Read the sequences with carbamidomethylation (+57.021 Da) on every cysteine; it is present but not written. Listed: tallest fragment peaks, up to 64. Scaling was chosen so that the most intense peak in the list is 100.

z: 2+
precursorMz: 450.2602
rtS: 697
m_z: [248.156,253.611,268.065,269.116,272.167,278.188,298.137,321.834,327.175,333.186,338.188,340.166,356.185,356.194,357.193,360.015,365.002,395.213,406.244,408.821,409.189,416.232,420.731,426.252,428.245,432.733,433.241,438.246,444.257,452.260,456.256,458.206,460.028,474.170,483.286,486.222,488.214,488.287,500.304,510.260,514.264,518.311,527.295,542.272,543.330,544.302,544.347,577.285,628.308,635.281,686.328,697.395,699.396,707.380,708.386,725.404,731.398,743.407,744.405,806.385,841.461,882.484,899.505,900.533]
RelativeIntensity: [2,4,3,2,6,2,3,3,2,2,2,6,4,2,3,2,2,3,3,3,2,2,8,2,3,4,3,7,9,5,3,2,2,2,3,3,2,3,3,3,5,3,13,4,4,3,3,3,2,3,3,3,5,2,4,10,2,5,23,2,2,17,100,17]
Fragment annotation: [(444.257, "y4+"), (543.330, "y5+ +V"), (272.167, "y5++"), (743.407, "y7+ +AE"), (357.193, "b3+ +RAE"), (456.256, "b4+ +V"), (527.295, "b5+ +A"), (725.404, "b7+ +PT"), (356.194, "y3-NH3+"), (426.252, "y4-H2O+"), (340.166, "b3-NH3+"), (438.246, "b4-H2O+"), (510.260, "b5-NH3+"), (707.380, "b7-H2O+"), (899.505, "precursor+")]
Suggested sequence: RAEVAPTR (high)
Mods: none
Error: +8.2 ppm
Explained intensity: 47%
Bonds covered: 5 of 7
Protein: Cytochrome c oxidase assembly protein CtaG (ctaG, A0A0H3CBS6)
Protein's organism: Caulobacter vibrioides
Residues whose order the peaks leave open: A2-E3, P6-T7

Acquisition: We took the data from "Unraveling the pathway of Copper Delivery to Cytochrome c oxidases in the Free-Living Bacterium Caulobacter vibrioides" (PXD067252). organism=Caulobacter vibrioides NA1000. Sample details: strain: NA1000; material: whole cells. The enzyme used for digestion was trypsin. Note that the instrument was timsTOF Pro.